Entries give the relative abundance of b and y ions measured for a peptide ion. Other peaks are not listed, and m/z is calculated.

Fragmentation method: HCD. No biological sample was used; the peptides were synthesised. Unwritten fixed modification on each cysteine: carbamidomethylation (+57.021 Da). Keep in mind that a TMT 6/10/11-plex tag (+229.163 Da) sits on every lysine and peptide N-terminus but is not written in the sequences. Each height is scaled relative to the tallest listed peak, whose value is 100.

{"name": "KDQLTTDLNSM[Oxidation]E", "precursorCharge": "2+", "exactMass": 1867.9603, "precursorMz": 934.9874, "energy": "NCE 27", "peaks": [[630.864, 100, "b7 2+"], [744.427, 56, "b9 2+"], [787.943, 36, "b10 2+"], [687.406, 32, "b8 2+"], [702.455, 31, "b2"], [1260.720, 21, "b7"], [295.096, 19, "y2"], [861.461, 18, "b11 2+"], [382.128, 16, "y3"], [943.598, 12, "b4"], [1373.804, 12, "b8"], [1487.847, 9, "b9"], [573.350, 8, "b6 2+"], [587.428, 8, "b1"], [1044.645, 8, "b5"], [496.171, 6, "y4"], [609.255, 5, "y5"], [1145.693, 4, "b6"], [1167.520, 3, "y10"], [724.282, 2, "y6"], [825.329, 2, "y7"], [1574.879, 2, "b10"]]}

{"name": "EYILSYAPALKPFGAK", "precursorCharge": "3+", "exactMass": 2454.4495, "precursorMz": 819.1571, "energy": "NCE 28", "peaks": [[854.508, 100, "b11 2+"], [748.456, 67, "y5"], [693.947, 46, "y9 2+"], [729.466, 16, "y10 2+"], [911.056, 16, "y13 2+"], [635.360, 15, "b3"], [553.360, 12, "y6 2+"], [810.997, 12, "y11 2+"], [1069.577, 12, "b7"], [359.213, 11, "b1"], [522.276, 10, "b2"], [609.902, 9, "y7 2+"], [835.476, 8, "b5"], [1049.129, 7, "y15 2+"], [376.276, 6, "y1"], [967.598, 6, "y14 2+"], [504.334, 5, "y3"], [998.540, 4, "b6"], [976.568, 3, "b13 2+"], [1105.713, 3, "y6"], [1386.887, 3, "y9"], [374.731, 2, "y5 2+"], [651.403, 2, "y4"], [1040.598, 2, "b15 2+"], [1237.667, 2, "b9"], [447.313, 1, "y2"], [903.034, 1, "b12 2+"], [1350.751, 1, "b10"]]}

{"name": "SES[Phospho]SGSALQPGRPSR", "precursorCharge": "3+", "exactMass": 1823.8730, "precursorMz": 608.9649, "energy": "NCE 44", "peaks": [[175.119, 100, "y1"], [359.204, 62, "y3"], [335.193, 45, "y6 2+"], [669.379, 41, "y6"], [446.245, 31, "b2"], [317.202, 25, "b1"], [606.826, 10, "y12 2+"], [399.222, 9, "y7 2+"], [491.283, 9, "y9 2+"], [572.326, 9, "y5"], [455.764, 8, "y8 2+"], [563.310, 6, "y11 2+"], [262.151, 5, "y2"], [797.438, 5, "y7"], [258.156, 3, "y4 2+"]]}

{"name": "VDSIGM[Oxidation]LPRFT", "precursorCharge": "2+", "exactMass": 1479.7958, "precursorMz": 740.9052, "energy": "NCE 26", "peaks": [[444.266, 100, "b2"], [329.239, 35, "b1"], [1037.545, 34, "y9"], [607.842, 32, "b9 2+"], [681.376, 27, "b10 2+"], [961.523, 25, "b7"], [520.288, 23, "y4"], [644.382, 19, "b4"], [531.298, 14, "b3"], [1152.572, 14, "y10"], [701.403, 13, "b5"], [848.439, 12, "b6"], [633.372, 9, "y5"], [837.429, 9, "y7"], [267.134, 4, "y2"], [950.513, 4, "y8"]]}

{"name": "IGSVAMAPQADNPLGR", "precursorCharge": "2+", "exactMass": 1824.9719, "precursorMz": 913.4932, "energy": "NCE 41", "peaks": [[556.320, 100, "y5"], [657.413, 72, "b5"], [487.308, 52, "b3"], [175.119, 40, "y1"], [788.454, 40, "b6"], [343.254, 39, "b1"], [586.376, 39, "b4"], [859.491, 37, "b7"], [442.277, 32, "y4"], [400.276, 26, "b2"], [967.496, 16, "y9"], [232.140, 9, "y2"], [670.343, 8, "y13 2+"], [1038.533, 8, "y10"], [1483.732, 8, "y15"], [1169.573, 6, "y11"], [1240.610, 6, "y12"], [671.347, 5, "y6"], [1339.679, 4, "y13"], [742.384, 3, "y7"], [1084.602, 3, "b9"], [870.443, 2, "y8"], [1270.666, 2, "b11"], [1426.711, 2, "y14"]]}